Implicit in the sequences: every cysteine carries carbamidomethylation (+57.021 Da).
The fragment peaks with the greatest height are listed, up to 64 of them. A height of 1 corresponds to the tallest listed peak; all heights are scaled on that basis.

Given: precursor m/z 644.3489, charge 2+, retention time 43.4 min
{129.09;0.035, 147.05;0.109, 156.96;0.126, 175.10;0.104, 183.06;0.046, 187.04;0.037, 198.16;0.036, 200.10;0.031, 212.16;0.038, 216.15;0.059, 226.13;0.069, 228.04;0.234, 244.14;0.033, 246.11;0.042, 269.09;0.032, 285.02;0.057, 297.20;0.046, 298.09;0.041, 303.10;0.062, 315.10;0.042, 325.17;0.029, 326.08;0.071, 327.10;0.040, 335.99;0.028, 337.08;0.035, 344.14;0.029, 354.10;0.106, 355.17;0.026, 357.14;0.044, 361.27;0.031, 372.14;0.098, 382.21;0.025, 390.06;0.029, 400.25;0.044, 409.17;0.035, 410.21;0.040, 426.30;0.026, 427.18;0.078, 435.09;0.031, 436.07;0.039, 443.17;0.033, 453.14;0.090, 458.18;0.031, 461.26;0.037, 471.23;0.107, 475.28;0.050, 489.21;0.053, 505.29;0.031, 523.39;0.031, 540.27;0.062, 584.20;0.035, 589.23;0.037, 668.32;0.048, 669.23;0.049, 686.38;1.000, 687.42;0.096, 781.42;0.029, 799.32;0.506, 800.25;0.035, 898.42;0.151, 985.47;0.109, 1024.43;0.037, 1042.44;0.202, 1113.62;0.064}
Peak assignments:
129.09: y1-H2O
147.05: y1 or a2
156.96: b2-H2O
175.10: b2
228.04: b3-H2O
246.11: b3
285.02: b4-H2O
303.10: b4
361.27: y3
372.14: b5-H2O
390.06: b5
400.25: y7++
458.18: y4-NH3
461.26: a6
471.23: b6-H2O
475.28: y4
489.21: b6
584.20: b7-H2O
589.23: y5
668.32: y6-H2O
669.23: y6-NH3
686.38: y6
687.42: y6 M+1
781.42: y7-H2O
799.32: y7
800.25: y7 M+1
898.42: y8
985.47: y9
1042.44: y10
1113.62: y11
Top hit: SSAGSVLPNNTLK (confident)
Molecular formula: C54H94N16O20; Theoretical neutral mass: 1286.6830 Da; Cleavages seen: 9 of 12; Taxon: Salmonella phage; Stretches of unproven order: T11-K13

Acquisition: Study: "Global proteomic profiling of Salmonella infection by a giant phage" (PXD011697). Species sampled: Salmonella phage SPN3US. The sample: material: cells; medium: M9CA medium with glucose. The digesting enzyme was trypsin. What were the spectra measured on? Orbitrap Fusion Lumos. The fragment scans are low resolution (about ±0.5 m/z).